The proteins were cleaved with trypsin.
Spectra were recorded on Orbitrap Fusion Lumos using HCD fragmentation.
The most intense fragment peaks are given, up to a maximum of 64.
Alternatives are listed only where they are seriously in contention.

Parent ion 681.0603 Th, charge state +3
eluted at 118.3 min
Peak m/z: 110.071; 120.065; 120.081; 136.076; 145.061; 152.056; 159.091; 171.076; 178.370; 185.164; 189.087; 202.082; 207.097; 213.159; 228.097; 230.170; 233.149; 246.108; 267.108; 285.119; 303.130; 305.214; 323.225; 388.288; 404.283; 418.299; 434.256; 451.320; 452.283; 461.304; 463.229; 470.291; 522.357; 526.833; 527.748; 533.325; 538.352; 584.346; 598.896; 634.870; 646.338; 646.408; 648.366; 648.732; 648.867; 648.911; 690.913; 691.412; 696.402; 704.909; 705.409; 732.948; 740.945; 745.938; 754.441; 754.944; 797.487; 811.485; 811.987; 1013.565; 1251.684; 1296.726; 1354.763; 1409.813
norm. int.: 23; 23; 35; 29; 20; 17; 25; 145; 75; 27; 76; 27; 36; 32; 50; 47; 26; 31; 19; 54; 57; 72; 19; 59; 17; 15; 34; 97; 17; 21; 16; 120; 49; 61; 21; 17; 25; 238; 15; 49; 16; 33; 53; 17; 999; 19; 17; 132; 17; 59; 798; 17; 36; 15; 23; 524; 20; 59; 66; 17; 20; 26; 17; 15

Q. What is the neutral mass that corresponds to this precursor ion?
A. Multiplying (m/z − 1.00728) by 3 gives a neutral mass of 2040.159 Da.

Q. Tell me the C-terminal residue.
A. Threonine, written T.

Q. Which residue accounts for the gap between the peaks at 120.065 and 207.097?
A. A residue mass of 87.032, that of serine (S), matches the observed gap of 87.032.

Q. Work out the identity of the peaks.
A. 120.07 [y1], 207.10 [y2], 470.29 [b3++], 526.83 [b4++], 584.35 [b5++], 1296.73 [b6], 648.87 [b6++], 1409.81 [b7], 705.41 [b7++], 754.94 [b8++], 811.49 [b9++], 189.09 [y2-H2O], 246.11 [y3-H2O], 303.13 [y4-H2O], 696.40 [b7-H2O++], 745.94 [b8-H2O++], 145.06 [internal-GS], 185.16 [internal-IV-CO], 202.08 [internal-GGS], 213.16 [internal-IV], 305.21 [whole tag], 811.99 [b9++ isotope]

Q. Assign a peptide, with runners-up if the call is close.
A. (tmtpro)-K(tmtpro)SDIDEIVLVGGST
Posterior probability: 0.99